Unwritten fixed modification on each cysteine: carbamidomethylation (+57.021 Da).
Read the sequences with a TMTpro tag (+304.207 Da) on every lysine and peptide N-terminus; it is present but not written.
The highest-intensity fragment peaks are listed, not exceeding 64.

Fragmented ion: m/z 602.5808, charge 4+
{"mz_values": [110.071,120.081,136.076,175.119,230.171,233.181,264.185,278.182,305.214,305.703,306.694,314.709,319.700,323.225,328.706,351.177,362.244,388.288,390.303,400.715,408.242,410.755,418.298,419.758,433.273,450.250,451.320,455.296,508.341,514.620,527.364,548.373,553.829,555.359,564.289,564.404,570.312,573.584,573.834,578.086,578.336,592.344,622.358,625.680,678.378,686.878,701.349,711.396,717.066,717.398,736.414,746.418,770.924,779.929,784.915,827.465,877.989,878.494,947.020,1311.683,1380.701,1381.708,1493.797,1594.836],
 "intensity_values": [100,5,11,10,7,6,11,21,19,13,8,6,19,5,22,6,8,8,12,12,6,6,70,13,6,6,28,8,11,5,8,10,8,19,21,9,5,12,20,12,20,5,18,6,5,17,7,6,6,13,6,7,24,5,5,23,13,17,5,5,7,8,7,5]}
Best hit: LHTLS(ph)VEHQREELK
ID confidence: strong, 95%
Not ruled out: -
Elemental formula: C90[13C]14H174N25[15N]4O33P; Monoisotopic mass: 2406.2918 Da; Precursor error: +1.0 ppm; Intensity explained: 60%; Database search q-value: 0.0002; Observed mass: 2406.294 Da
Annotation:
* 110.071 = imm(H)
* 278.182 = b2(2+)
* 305.214 = intact tag
* 319.700 = b3-18(2+)
* 328.706 = b3(2+)
* 390.303 = a1
* 418.298 = b1
* 419.758 = b5-98(2+)
* 451.320 = y1
* 527.364 = a2
* 553.829 = y6(2+)
* 555.359 = b2
* 564.404 = y2
* 578.086 = p-98(4+)
* 578.336 = p-98(4+) 13C
* 622.358 = y7(2+)
* 686.878 = y8(2+)
* 736.414 = y9(2+)
* 770.924 = y10-98(2+)
* 827.465 = y11-98(2+)
* 877.989 = y12-98(2+)
* 878.494 = y12-98(2+) 13C

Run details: The sample derives from Homo sapiens. Sample details: strain: HEC-50B; material: cells; time: 12 days culture; extract: phosphopeptides (Fe-NTA enrichment); mixed conditions: wild type and MAPK14 knockout, 2D monolayer and 3D spheroid; fraction: 1. The protease here was trypsin. Spectra were recorded on Orbitrap Exploris 480 using HCD fragmentation.